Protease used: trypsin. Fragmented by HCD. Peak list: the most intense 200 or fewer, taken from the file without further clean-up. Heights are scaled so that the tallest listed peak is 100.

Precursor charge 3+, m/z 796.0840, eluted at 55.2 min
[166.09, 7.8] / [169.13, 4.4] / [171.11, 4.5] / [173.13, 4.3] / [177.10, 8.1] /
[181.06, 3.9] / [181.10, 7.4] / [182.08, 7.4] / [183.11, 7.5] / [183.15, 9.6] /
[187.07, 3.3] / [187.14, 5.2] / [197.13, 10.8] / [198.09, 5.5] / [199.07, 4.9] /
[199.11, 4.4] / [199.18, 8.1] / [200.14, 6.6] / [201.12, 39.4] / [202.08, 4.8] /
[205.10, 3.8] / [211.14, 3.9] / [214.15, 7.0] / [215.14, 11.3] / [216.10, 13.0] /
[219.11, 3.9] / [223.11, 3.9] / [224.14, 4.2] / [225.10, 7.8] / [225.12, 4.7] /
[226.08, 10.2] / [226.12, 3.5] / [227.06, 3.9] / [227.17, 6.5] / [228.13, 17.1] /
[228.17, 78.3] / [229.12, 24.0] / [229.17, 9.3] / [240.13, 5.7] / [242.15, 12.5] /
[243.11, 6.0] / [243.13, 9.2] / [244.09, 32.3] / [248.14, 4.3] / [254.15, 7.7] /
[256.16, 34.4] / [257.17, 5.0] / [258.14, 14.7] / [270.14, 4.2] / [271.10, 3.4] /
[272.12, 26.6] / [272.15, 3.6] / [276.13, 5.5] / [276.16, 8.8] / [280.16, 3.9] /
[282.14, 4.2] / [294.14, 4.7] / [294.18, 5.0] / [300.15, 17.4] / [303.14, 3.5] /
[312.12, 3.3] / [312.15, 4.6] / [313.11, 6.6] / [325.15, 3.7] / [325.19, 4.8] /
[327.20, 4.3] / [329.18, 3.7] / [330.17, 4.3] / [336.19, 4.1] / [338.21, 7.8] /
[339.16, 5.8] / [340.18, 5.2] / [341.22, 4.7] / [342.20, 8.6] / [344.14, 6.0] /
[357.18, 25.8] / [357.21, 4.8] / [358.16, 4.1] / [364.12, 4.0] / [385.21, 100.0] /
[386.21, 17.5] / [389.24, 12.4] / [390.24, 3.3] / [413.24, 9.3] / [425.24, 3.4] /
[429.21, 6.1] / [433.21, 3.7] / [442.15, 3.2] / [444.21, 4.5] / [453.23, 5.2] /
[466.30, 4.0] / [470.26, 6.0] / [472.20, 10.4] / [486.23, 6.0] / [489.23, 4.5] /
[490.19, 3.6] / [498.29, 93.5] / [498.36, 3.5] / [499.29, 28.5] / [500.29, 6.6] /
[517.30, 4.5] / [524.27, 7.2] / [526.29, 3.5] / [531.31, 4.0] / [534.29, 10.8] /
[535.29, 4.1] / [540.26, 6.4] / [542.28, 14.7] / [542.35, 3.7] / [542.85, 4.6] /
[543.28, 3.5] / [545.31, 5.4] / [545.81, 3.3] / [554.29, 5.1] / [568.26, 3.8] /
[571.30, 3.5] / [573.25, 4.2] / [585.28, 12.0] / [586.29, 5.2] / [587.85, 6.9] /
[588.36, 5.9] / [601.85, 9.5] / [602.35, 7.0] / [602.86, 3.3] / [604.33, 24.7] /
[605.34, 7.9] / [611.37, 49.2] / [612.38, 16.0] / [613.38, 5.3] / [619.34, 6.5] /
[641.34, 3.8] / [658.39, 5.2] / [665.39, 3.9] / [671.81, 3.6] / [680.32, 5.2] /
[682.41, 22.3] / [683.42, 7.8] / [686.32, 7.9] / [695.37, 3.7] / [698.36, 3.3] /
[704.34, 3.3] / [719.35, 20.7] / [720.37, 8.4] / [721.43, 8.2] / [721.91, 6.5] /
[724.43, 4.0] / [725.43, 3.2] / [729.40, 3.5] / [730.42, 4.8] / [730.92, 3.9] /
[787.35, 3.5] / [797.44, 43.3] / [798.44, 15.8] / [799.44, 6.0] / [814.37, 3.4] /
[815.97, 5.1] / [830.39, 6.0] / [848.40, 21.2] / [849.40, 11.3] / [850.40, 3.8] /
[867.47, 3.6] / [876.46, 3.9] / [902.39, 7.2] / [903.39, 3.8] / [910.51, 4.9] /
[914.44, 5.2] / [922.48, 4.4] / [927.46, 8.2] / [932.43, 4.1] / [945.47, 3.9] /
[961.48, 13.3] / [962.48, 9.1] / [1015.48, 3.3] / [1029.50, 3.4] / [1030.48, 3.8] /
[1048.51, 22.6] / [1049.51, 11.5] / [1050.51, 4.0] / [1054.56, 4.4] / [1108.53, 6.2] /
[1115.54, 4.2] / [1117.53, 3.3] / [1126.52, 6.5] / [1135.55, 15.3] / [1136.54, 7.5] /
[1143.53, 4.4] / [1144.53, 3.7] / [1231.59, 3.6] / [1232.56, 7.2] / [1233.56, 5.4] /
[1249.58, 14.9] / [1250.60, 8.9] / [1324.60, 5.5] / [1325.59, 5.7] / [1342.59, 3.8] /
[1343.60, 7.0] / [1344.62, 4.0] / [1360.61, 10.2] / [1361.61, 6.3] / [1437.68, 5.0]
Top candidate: (+57.02)-VVELLADIVQNSSLEDSQIEK (75%); alternatively none of these (25%)
Measured neutral mass: 2385.230 Da
Peak identities: 173.13 internal SL-CO, 183.11 internal SL-H2O, 187.07 internal AD, 198.09 internal SQ-H2O, 199.18 internal LL-CO, 200.14 internal VQ-CO, 201.12 internal SL, 202.08 internal NS, 214.15 internal QI-CO, 215.14 internal EL-CO, 216.10 internal SQ, 225.12 internal EL-H2O, 227.17 internal LL, 228.13 internal VQ, 228.17 a2, 229.12 internal VE, 229.17 a2 M+1, 242.15 internal QI, 243.11 internal QN, 243.13 internal EL, 256.16 b2, 257.17 b2 M+1, 258.14 y2-H2O, 276.16 y2, 300.15 internal LAD, 312.15 internal SLE-H2O, 329.18 internal SQI, 330.17 internal SLE, 341.22 internal IVQ, 342.20 internal VEL, 357.21 a3, 358.16 internal LED, 385.21 b3, 386.21 b3 M+1, 389.24 y3, 390.24 y3 M+1, 413.24 internal LLAD, 429.21 internal VQNS, 444.21 internal DSQI, 498.29 b4, 499.29 b4 M+1, 500.29 b4 M+2, 517.30 y4, 604.33 y5, 605.34 y5 M+1, 611.37 b5, 612.38 b5 M+1, 613.38 b5 M+2, 680.32 y12-H2O²⁺, 682.41 b6, 683.42 b6 M+1, 719.35 y6, 720.37 y6 M+1, 830.39 y7-H2O, 848.40 y7, 849.40 y7 M+1, 850.40 y7 M+2, 910.51 b8, 961.48 y8, 962.48 y8 M+1, 1048.51 y9, 1049.51 y9 M+1, 1050.51 y9 M+2, 1117.53 y10-H2O, 1135.55 y10, 1136.54 y10 M+1, 1231.59 y11-H2O, 1232.56 y11-NH3, 1233.56 y11-NH3 M+1, 1249.58 y11, 1250.60 y11 M+1, 1360.61 y12-NH3, 1361.61 y12-NH3 M+1